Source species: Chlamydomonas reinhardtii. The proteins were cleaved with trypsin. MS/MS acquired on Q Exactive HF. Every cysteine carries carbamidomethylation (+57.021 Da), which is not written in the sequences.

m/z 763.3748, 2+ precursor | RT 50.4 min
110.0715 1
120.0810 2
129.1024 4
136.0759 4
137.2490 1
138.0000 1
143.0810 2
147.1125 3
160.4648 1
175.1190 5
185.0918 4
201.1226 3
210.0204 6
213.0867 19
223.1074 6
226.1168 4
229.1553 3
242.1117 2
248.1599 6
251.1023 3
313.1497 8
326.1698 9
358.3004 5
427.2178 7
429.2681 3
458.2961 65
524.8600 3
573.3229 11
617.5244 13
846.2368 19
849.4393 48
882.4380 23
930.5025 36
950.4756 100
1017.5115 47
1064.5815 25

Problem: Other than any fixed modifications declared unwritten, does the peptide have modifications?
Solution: None.

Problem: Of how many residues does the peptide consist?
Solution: It has 13 residues.

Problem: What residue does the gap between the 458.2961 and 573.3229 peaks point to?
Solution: That is a gap of 115.0268, so it matches aspartate (D) (residue mass 115.0269).

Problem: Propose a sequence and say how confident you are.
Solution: YSPDITFEDPITK (0.99)

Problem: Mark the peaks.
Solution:
Imm-F 120.08
y1-18 129.10
Imm-Y 136.08
y1 147.11
internal SP 185.09
internal PD 213.09
a2 223.11
y2 248.16
b2 251.10
internal PDI 326.17
internal PDIT 427.22
y4 458.30
y5 573.32
y7 849.44
y8 950.48

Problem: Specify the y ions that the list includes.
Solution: y1, y2, y4, y5, y7 and y8.

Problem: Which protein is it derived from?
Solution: Uncharacterized protein (CHLRE_16g666550v5, A8JF62), residues 115 to 127.

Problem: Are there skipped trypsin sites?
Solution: None present.